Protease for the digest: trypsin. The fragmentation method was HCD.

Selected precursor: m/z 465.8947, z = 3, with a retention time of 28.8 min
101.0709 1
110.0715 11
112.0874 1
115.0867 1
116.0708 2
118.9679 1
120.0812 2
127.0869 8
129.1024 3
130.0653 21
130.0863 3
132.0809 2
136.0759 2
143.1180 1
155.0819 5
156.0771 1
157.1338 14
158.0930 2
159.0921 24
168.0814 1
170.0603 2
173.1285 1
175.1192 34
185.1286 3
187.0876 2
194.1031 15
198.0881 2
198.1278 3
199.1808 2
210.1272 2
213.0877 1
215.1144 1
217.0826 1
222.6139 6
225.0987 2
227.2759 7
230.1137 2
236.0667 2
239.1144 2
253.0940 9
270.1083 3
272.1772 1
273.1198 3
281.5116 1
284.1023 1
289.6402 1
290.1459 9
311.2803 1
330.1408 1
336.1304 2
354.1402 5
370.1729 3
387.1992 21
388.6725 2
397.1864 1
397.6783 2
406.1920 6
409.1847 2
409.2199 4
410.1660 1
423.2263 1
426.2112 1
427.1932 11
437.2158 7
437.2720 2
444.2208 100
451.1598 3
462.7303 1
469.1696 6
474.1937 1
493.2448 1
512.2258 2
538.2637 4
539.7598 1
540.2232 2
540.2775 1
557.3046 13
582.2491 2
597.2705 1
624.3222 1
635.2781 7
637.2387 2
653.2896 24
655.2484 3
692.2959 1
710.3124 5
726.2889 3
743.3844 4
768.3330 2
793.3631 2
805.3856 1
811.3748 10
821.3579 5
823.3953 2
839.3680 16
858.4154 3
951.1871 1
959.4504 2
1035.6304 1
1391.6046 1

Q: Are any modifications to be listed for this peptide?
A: The answer is no.

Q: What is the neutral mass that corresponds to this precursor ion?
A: 1394.662 Da [(m/z − 1.00728) × 3].

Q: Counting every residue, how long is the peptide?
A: 12 residues.

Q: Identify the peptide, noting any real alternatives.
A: ALDHTDWLGPDR
Match confidence: 0.99

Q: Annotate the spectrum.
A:
110.0715 → imm(H)
112.0874 → imm(R-NH3)
127.0869 → int GP-CO
155.0819 → int GP
157.1338 → a2
158.0930 → y1-NH3
159.0921 → imm(W)
175.1192 → y1
185.1286 → b2
194.1031 → y3++
213.0877 → int PD
217.0826 → int TD
222.6139 → y4++
225.0987 → int DH-CO
239.1144 → int HT
253.0940 → int DH
270.1083 → int GPD
273.1198 → y2-NH3
290.1459 → y2
336.1304 → int DHT-H2O
354.1402 → int DHT
370.1729 → y3-NH3
387.1992 → y3
409.2199 → a4
426.2112 → y4-H2O
427.1932 → y4-NH3
437.2158 → b4
444.2208 → y4
469.1696 → int DHTD
538.2637 → b5
539.7598 → y9-H2O++
540.2232 → int HTDW
540.2775 → y5-NH3
557.3046 → y5
597.2705 → y10-H2O++
635.2781 → b6-H2O
653.2896 → b6
743.3844 → y6
811.3748 → a7
821.3579 → b7-H2O
839.3680 → b7
858.4154 → y7
959.4504 → y8

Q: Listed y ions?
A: y1, y2, y3, y4, y5, y6, y7 and y8.

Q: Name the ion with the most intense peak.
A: The annotation at m/z 444.2208 is y4, which stands for the last 4 residues (GPDR), charge 1+.

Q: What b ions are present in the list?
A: b2, b4, b5, b6 and b7.

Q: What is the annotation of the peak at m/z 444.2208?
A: m/z: 444.2208 | Ion: y4 | Description: the last 4 residues (GPDR), charge 1+